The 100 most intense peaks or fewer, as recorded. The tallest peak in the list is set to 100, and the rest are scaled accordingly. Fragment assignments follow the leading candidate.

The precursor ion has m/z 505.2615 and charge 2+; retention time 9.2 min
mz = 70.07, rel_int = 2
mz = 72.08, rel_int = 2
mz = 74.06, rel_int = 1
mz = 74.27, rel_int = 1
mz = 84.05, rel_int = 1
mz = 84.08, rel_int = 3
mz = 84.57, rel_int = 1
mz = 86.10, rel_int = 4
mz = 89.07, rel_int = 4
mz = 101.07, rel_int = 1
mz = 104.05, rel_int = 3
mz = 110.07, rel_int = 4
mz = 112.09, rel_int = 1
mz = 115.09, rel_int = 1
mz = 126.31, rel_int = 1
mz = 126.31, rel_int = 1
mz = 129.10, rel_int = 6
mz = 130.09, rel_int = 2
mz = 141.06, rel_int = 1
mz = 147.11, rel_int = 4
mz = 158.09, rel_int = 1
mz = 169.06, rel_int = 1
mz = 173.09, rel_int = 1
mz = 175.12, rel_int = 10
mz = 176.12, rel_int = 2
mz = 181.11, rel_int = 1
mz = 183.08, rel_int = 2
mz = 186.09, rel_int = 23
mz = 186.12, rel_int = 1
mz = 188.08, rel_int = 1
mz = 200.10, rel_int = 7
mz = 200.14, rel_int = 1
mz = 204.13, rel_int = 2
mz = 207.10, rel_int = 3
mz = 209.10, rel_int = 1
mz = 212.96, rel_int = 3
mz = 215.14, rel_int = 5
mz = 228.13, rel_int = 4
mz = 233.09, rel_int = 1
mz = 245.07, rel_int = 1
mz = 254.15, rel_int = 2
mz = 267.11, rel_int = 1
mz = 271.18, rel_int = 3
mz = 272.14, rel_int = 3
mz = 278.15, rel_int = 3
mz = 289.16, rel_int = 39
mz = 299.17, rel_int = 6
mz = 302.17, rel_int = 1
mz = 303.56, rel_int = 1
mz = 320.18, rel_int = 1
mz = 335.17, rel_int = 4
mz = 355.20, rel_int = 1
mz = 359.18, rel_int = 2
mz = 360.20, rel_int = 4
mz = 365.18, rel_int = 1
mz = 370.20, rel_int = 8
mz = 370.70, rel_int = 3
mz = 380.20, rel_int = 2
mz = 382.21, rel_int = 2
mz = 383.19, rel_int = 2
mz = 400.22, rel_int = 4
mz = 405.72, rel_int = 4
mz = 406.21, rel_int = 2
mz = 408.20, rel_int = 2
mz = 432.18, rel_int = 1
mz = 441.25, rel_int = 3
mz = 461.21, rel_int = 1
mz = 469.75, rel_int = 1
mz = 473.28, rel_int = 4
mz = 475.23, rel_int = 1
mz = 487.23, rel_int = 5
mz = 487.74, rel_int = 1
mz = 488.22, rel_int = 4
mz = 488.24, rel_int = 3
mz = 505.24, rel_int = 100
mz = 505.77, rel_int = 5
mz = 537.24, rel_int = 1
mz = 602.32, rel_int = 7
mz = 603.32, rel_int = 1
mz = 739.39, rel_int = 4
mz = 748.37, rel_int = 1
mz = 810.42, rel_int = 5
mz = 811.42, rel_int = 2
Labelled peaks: 84.05 E-H2O immonium; 86.10 L/I immonium; 101.07 Q immonium; 110.07 H immonium; 112.09 R-NH3 immonium; 158.09 y1-NH3; 175.12 y1; 176.12 y1 isotope; 183.08 b2-NH3; 186.09 internal-GAG; 200.10 b2; 299.17 internal-LGAG; 360.20 y4; 370.20 y7++; 370.70 y7++ isotope; 380.20 a4; 405.72 y8++; 406.21 y8++ isotope; 408.20 b4; 469.75 y9++; 473.28 y5; 537.24 b5; 602.32 y6; 603.32 y6 isotope; 739.39 y7; 810.42 y8; 811.42 y8 isotope
Top hit: AQAHELGAGR
Confidence in the match: 0.98
Next best: n/a
Modified residues: none
Molecular formula: C41H68N16O14
Mass error: -1.6 ppm
Bond coverage: 7 of 9
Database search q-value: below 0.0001
Order taken from the database: G7-G9

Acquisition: Organism: Bos taurus. The sample: strain: German Holstein; material: kidney cortex and medulla; medium: total mixed ration, 15% crude protein. Cleaved with trypsin. Instrument for these spectra: Q Exactive HF.